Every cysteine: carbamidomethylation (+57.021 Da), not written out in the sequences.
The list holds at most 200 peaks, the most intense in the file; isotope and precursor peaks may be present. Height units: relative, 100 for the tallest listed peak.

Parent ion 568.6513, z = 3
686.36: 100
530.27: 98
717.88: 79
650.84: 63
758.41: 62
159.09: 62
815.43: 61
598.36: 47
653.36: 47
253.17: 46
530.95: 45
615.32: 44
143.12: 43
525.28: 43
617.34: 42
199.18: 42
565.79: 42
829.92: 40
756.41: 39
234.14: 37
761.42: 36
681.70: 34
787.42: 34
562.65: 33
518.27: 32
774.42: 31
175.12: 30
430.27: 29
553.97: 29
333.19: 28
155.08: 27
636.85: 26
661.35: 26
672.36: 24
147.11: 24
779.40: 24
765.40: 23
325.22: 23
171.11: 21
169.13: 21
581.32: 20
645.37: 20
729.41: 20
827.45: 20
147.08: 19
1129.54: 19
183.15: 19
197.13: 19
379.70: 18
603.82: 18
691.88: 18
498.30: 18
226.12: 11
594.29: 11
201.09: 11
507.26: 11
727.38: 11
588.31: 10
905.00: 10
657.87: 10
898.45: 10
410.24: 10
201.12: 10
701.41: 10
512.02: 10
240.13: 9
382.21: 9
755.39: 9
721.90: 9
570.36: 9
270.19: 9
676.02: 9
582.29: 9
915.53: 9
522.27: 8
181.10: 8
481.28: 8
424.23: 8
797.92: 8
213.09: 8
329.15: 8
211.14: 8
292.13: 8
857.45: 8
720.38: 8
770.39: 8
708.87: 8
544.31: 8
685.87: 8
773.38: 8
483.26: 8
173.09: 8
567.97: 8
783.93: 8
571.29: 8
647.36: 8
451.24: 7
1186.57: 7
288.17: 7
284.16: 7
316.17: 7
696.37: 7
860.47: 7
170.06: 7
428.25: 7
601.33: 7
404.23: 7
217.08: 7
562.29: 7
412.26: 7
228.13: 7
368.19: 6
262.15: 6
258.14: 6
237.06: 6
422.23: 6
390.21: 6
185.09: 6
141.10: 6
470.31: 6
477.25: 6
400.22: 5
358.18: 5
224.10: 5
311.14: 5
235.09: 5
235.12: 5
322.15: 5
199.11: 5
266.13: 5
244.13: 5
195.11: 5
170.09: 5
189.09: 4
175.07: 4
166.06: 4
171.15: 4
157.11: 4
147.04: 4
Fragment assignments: {"175.12": "y1", "262.15": "y2", "653.36": "y11²⁺", "717.88": "y12²⁺", "530.95": "y13³⁺", "270.19": "b2", "686.36": "b5", "636.85": "b10²⁺", "672.36": "b11²⁺", "721.90": "b12²⁺", "157.11": "y1-H2O", "708.87": "y12-H2O²⁺", "787.42": "y13-NH3²⁺", "253.17": "b2-NH3", "382.21": "b3-NH3", "483.26": "b4-NH3", "756.41": "b13-H2O²⁺", "562.65": "precursor-H2O³⁺", "240.13": "internal AVS-H2O", "258.14": "internal AVS", "159.09": "Imm-W"}
Best match: LRETWYGRLPAVSR
Confidence in the match: 99%
Formula: C77H122N24O20
Calculated mass: 1702.9267 Da
Precursor mass error: +3.1 ppm
Explained intensity: 25%
Backbone bonds with an ion: 8 of 13
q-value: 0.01
From protein: Factor associated with metabolism and energy (Ccdc198, Q9CPZ1)
Residues: 62-75
Organism: Mus musculus
Precursor neutral mass: 1702.932 Da
Order not shown by the fragments: T4-W5, Y6-P10

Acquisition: No enzymatic digestion preceded the measurement of these peptides. The measurements were made on Q Exactive.